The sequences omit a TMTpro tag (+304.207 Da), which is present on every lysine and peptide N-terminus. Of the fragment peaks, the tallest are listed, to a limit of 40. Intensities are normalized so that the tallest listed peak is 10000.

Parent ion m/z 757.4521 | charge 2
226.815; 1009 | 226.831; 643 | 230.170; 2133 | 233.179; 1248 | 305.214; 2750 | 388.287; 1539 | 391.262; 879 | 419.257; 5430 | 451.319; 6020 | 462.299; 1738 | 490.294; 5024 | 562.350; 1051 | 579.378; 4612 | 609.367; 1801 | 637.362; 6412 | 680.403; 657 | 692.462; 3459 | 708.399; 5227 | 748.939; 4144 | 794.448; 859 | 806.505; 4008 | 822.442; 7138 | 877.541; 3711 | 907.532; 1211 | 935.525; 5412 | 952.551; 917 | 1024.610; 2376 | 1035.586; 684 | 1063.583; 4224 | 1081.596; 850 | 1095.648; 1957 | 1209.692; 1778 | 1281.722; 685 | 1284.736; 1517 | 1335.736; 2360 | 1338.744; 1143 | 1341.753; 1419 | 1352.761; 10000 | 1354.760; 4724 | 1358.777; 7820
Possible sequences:
- NAFANLQK [0.99]
Modifications: only the fixed ones
Molecular formula: C56[13C]14H114N14[15N]4O18
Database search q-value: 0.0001
Neutral mass: 1512.890 Da
Residues whose order the peaks leave open: none
Fragment ions:
226.815; 1009 none | 226.831; 643 none | 230.170; 2133 none | 233.179; 1248 none | 305.214; 2750 tag ion | 388.287; 1539 none | 391.262; 879 a1+ | 419.257; 5430 b1+ | 451.319; 6020 y1+ | 462.299; 1738 a2+ | 490.294; 5024 b2+ | 562.350; 1051 y2-NH3+ | 579.378; 4612 y2+ | 609.367; 1801 a3+ | 637.362; 6412 b3+ | 680.403; 657 a4+ | 692.462; 3459 y3+ | 708.399; 5227 b4+ | 748.939; 4144 parent-NH3++ | 794.448; 859 a5+ | 806.505; 4008 y4+ | 822.442; 7138 b5+ | 877.541; 3711 y5+ | 907.532; 1211 a6+ | 935.525; 5412 b6+ | 952.551; 917 none | 1024.610; 2376 y6+ | 1035.586; 684 a7+ | 1063.583; 4224 b7+ | 1081.596; 850 none | 1095.648; 1957 y7+ | 1209.692; 1778 none | 1281.722; 685 none | 1284.736; 1517 none | 1335.736; 2360 none | 1338.744; 1143 none | 1341.753; 1419 none | 1352.761; 10000 none | 1354.760; 4724 none | 1358.777; 7820 none

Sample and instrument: The peptides come from proteins digested with trypsin. Acquisition was done on Orbitrap Fusion Lumos.